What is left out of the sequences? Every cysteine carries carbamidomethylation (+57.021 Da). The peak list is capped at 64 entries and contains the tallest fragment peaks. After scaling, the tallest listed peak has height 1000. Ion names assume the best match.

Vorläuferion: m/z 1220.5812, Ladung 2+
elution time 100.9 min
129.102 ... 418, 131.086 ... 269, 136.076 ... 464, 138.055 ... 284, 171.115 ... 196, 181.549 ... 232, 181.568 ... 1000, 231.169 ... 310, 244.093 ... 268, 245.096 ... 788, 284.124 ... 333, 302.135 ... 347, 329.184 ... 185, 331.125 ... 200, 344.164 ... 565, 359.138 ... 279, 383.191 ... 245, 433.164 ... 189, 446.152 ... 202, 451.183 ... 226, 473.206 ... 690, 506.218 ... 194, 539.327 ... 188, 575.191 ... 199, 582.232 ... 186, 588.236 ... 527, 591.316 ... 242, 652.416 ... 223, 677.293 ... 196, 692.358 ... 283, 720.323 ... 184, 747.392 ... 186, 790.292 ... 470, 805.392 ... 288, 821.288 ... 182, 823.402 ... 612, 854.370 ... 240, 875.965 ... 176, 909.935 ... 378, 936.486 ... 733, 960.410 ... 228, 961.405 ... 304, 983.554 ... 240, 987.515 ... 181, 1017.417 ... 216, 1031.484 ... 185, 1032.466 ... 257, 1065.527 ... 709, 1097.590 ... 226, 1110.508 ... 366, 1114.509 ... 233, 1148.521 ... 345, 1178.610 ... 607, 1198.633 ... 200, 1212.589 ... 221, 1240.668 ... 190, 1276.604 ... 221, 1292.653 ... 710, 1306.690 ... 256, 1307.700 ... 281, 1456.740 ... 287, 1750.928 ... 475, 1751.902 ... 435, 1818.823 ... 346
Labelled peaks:
mz,ion
936.486,b8+
1292.653,b11+
1065.527,b9+
473.206,internal PM(ox)VE
823.402,b7+
1178.610,b10+
344.164,internal PM(ox)V
588.236,internal PM(ox)VED
136.076,imm. Y
1148.521,y11+
231.169,y2+
805.392,b7-H2O+
692.358,b6+
359.138,internal NPM(ox)
244.093,internal DGA
1032.466,b18-H2O++
591.316,b5+
451.183,internal YDAT
331.125,internal SDGA
Putative peptide: LKYDATMIEINPM(ox)VEDSDGAVL - strong, 90%
Modified residues: oxidation on M13; Backbone bonds with an ion: 8 of 21; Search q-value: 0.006; From protein: Succinate--CoA ligase [ADP-forming] subunit beta, mitochondrial (SUCLA2, Q9P2R7); Measured neutral mass: 2439.148 Da; Stretches of unproven order: L1-A5, P12-A20, V21-L22

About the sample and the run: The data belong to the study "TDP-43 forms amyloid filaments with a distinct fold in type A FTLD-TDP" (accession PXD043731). Organism of origin: Homo sapiens. Proteolytic enzyme: chymotrypsin. Fragmentation was carried out by HCD, with Orbitrap Eclipse as the instrument.